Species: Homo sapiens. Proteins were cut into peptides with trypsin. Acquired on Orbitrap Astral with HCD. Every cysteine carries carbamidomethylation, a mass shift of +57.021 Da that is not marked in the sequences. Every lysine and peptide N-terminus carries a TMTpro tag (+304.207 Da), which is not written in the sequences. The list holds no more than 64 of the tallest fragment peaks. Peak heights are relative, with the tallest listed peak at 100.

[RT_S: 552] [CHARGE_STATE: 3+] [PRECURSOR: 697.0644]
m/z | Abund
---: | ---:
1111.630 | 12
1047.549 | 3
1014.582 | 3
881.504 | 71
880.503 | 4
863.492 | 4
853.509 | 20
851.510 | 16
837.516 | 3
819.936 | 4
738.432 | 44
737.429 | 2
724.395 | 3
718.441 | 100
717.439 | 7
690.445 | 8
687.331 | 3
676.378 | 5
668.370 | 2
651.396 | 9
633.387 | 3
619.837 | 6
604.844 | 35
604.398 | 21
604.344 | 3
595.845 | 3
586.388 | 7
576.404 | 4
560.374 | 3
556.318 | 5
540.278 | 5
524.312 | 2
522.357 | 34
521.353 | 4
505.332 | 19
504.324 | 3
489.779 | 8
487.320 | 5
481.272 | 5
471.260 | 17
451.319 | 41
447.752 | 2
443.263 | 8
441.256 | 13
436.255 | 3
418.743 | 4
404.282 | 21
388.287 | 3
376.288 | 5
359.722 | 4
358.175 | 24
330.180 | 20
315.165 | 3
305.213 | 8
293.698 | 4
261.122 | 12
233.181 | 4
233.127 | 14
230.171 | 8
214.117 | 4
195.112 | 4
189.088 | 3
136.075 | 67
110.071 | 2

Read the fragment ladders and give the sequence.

The precursor appears at m/z 697.0644 with charge 3+; its neutral mass is 2088.171 Da.

y series | from C-terminus | start H2O + H+ (19.018):
y1 451.319: +432.301 = K(+304.21)
y2 522.357: +71.038 = A
y3 651.396: +129.039 = E
y4 738.432: +87.036 = S
y5 851.510: +113.078 = L/I
y6 1014.582: +163.072 = Y
y7 1111.630: +97.048 = P
MH+ minus the last y ion: 977.55 = an open gap

b series, N-terminal end first, starting from the mass of a proton (1.007):
b1 404.282: +403.275 = V with the terminal +304.21
b2 505.332: +101.050 = T
b3 604.398: +99.066 = V
b4 718.441: +114.043 = N
b5 881.504: +163.063 = Y

Across the two ladders, b 881.504 to the complement of y 1111.630: 97.05 = P

The peptide matched here is VTVNYPPYISEAK; its mass is calculated as 2088.175 Da. Telling L from I takes more than these masses.

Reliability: very strong
Assignments: 451.319 = y1, 522.357 = y2, 651.396 = y3, 738.432 = y4, 851.510 = y5, 1014.582 = y6, 1111.630 = y7, 556.318 = y7++, 604.844 = y8++, 404.282 = b1, 505.332 = b2, 604.398 = b3, 718.441 = b4, 881.504 = b5, 633.387 = y3-H2O, 595.845 = y8-H2O++, 487.320 = b2-H2O, 586.388 = b3-H2O, 863.492 = b5-H2O, 376.288 = a1, 576.404 = a3, 690.445 = a4, 853.509 = a5, 195.112 = internal PP, 214.117 = internal VN, 233.127 = internal YP-CO, 261.122 = internal YP, 315.165 = internal TVN, 358.175 = internal YPP, 471.260 = internal PPYI, 687.331 = internal PPYISE, 136.075 = Y immonium, 305.213 = cleaved tag